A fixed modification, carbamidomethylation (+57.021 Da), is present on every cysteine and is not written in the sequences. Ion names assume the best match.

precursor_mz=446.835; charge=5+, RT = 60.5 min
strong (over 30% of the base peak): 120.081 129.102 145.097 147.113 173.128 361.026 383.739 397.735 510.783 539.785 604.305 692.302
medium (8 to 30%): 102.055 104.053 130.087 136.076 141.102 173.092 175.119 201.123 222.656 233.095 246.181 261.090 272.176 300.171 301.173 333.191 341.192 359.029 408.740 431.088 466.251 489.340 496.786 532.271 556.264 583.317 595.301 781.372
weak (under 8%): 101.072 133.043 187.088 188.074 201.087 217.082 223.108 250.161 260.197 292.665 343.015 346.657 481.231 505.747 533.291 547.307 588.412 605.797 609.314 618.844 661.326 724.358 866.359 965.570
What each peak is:
* 147.11 = y(1) +K
* 246.18 = y(2) +V
* 505.75 = y(8)^2
* 556.26 = y(9)^2 +T
* 605.80 = y(10)^2 +V
* 341.19 = b(3) +RSP
* 292.67 = b(5)^2 +SR
* 397.74 = b(7)^2 +PL
* 510.78 = b(9)^2 +PE
* 129.10 = y(1)-18
* 130.09 = y(1)-17
* 724.36 = b(13)-17^2
* 102.06 = imm(E)
* 136.08 = imm(Y)
Candidate sequences:
1. RSPSRPLPEVTDEYKNDVK - probable, 90%
Molecular formula: C96H156N28O33
Protein: Lupus La protein homolog (Ssb, P32067)
Residues: 91-109
Species: Mus musculus
Precursor neutral mass: 2229.139 Da
Stretches of unproven order: R1-P3, S4-R5, P6-L7, P8-E9, D12-D17

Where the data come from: Sample organism: Mus musculus. Conditions of this sample: genotype: wild type; material: spleen; extract: integral membrane fraction (carbonate-extracted); time: adult. Protein digestion was performed with trypsin.